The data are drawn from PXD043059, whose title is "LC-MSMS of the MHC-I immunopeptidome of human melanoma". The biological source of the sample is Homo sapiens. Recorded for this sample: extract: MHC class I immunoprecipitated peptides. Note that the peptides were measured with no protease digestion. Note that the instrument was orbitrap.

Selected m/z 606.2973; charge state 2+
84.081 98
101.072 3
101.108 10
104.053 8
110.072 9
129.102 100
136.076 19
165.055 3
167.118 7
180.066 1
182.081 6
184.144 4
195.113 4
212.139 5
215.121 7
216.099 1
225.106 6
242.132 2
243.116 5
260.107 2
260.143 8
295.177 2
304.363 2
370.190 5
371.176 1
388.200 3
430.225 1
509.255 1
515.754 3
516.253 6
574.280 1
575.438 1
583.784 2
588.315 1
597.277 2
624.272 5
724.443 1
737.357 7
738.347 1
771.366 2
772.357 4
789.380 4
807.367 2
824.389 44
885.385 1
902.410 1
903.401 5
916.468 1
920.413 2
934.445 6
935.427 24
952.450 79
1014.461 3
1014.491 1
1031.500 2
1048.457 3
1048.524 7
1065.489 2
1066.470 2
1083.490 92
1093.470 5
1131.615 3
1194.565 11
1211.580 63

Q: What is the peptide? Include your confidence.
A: KMQSLRDGNY - 0.99

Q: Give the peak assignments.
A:
imm K-NH3 84.081
imm Q 101.072
a1 101.108
imm M 104.053
imm Y 136.076
y1 182.081
internal QS 216.099
b2-H2O 242.132
b2-NH3 243.116
internal MQ 260.107
b2 260.143
b3-H2O 370.190
b3-NH3 371.176
b3 388.200
b7^2 430.225
b9^2 515.754
b5 588.315
y5 624.272
y6 737.357
y7-NH3 807.367
y7 824.389
b8 916.468
y8-H2O 934.445
y8-NH3 935.427
y8 952.450
y9-H2O 1065.489
y9-NH3 1066.470
y9 1083.490
p 1211.580

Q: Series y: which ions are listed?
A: y1, y5, y6, y7, y8 and y9.

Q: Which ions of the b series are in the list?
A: b2, b3, b5, b7, b8 and b9.

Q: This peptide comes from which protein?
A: MAPK/MAK/MRK overlapping kinase (MOK, Q9UQ07), residues 20 to 29.